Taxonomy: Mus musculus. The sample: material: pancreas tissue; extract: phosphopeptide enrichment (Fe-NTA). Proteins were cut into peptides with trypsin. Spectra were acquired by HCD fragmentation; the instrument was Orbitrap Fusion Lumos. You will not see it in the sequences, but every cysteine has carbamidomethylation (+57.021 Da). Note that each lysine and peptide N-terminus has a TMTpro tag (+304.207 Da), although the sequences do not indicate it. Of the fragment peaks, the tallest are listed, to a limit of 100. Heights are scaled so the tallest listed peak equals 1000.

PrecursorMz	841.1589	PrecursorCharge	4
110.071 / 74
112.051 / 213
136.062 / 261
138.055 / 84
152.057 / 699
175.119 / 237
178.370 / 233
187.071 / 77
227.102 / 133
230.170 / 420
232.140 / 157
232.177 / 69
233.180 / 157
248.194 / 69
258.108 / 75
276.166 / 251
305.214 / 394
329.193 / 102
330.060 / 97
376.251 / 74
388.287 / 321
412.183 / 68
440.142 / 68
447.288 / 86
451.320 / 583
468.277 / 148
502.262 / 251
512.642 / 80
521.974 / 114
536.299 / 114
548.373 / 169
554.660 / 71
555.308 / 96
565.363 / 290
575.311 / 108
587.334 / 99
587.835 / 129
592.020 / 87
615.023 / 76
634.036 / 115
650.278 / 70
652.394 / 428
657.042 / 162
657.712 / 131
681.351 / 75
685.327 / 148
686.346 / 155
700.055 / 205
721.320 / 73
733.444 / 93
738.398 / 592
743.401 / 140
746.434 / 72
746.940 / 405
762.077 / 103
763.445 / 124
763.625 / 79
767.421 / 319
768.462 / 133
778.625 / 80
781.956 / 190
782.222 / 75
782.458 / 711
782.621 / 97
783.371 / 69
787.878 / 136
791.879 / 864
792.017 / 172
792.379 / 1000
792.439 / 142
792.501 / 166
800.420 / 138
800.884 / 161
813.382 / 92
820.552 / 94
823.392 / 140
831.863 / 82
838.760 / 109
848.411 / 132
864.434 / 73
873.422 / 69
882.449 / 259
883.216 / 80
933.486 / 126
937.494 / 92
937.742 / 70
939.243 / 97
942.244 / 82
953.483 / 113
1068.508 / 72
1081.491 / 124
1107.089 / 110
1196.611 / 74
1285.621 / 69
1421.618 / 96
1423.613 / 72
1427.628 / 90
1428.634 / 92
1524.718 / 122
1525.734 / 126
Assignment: KTARPNSEAPLS(ph)GS(ph)EDADDSNK, high, 90%
Modifications: phosphorylation on S12 and phosphorylation on S14; Explained intensity: 23%; Species: Mus musculus; Stretches of unproven order: K1-E8, P10-L11, S12-E15
Assignments: 451.320 y1, 565.363 y2, 652.394 y3, 767.421 y4, 882.449 y5, 953.483 y6, 1068.508 y7, 746.940 b8++, 782.458 b9++, 521.974 b9+++, 592.020 b11+++, 864.434 y5-H2O, 820.552 b2-H2O, 329.193 int(TAR), 305.214 whole tag